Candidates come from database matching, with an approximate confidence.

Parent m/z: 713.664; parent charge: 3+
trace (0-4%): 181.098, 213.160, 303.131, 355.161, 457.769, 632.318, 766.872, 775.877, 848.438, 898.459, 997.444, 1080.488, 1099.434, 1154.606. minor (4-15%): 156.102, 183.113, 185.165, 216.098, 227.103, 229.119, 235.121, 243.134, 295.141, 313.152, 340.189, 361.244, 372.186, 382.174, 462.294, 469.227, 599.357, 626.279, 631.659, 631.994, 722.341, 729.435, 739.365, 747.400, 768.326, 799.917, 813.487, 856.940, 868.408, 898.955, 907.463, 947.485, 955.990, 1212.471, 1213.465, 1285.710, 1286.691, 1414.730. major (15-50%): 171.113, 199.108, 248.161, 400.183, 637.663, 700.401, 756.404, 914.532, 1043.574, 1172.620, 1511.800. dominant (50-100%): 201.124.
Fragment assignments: 235.12 is b2+; 469.23 is b4+; 729.44 is y6+; 768.33 is b7+
Possible peptides:
#1 HPSFPSDMSTC[+57.0215]YPQMILK: 0.60
Neutral mass: 2137.970 Da
Probable second peptide in the scan: DIPTNSPELEETLTHTITK/3 at m/z 713.70, with 229.12 is b2+; 248.16 is y2+; 361.24 is y3+; 462.29 is y4+; 700.40 is y6+; 813.49 is y7+; 914.53 is y8+; 1043.57 is y9+; 1172.62 is y10+; 1511.80 is y13+

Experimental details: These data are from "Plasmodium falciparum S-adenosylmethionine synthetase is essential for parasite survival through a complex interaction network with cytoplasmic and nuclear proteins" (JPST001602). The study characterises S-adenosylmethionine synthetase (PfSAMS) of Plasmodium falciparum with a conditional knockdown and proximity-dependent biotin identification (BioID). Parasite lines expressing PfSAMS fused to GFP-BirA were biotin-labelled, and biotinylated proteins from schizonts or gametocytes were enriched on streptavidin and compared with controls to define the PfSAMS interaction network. Experimental condition: organism: Plasmodium falciparum; strain: NF54; extract: streptavidin pull-down of biotinylated proteins; method: nanoLC-MS/MS Orbitrap Exploris 480 DDA positive mode. The proteins were cleaved with trypsin. Fragmentation by HCD.